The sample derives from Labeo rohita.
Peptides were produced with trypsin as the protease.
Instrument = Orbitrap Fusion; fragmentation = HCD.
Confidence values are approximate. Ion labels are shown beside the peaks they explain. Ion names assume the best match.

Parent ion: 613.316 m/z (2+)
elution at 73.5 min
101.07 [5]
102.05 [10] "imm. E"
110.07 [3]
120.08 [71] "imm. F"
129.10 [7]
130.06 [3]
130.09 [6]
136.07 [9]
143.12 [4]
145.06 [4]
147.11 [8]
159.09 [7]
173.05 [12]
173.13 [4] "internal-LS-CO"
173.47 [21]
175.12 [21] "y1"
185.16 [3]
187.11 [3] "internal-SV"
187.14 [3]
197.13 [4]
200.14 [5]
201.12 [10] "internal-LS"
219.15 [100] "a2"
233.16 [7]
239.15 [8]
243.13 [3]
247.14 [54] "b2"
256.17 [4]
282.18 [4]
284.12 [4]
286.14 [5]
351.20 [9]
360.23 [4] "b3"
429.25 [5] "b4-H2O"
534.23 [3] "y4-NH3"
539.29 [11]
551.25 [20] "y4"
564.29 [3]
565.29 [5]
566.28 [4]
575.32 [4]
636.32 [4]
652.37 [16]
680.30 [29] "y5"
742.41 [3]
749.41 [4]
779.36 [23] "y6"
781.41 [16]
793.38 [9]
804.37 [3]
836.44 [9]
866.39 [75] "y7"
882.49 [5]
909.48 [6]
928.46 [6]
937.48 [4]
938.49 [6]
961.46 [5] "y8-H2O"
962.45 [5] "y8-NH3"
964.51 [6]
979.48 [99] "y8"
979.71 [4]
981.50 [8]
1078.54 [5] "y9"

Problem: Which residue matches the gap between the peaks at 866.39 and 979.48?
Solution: The match is leucine or isoleucine (L/I): gap 113.09, residue mass 113.08.

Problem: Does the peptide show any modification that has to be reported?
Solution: The answer is no.

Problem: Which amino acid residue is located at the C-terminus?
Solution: That is arginine (R).

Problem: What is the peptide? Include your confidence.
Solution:
#1 FVLSVENFDR (confidence 99%)
Probable second peptide in the scan: VRPGELEQFESTIGFK (3+), giving y1 147.11, b2 256.17, y3 351.20, b5 539.29, y7 781.41, b8 909.48, y8 928.46